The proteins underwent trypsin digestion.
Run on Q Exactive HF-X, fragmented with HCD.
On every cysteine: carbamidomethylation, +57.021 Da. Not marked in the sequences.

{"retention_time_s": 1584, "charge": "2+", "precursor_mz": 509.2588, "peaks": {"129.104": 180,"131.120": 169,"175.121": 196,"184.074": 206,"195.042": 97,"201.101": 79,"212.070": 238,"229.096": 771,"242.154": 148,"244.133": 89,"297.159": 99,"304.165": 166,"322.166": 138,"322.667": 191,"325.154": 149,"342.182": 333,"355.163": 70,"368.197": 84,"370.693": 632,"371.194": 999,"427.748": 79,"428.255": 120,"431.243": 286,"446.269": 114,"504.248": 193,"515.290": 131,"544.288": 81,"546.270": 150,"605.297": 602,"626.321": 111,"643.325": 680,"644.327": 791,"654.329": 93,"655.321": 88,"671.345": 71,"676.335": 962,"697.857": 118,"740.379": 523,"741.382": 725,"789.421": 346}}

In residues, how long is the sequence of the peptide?
9 amino acid residues.

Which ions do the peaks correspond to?
175.121 = y_1 | 304.165 = y_2 | 504.248 = y_4 | 605.297 = y_5 | 676.335 = y_6 | 789.421 = y_7 | 229.096 = b_2 | 342.182 = b_3 | 212.070 = b_2-NH3 | 325.154 = b_3-NH3 | 201.101 = a_2 | 244.133 = internal ATA

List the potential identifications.
NNLATAEER
Match probability: 0.99
Not ruled out: n/a

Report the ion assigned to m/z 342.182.
Ion: b_3. m/z: 342.182. Corresponds to the first 3 residues (NNL), charge 1+.

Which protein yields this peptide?
Peptide chain release factor 2 (prfB, A0AAW9K2R8, Carnobacterium maltaromaticum), residues 8 to 16.

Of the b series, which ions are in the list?
b2 and b3.

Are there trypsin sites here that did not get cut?
Missed cleavages: none.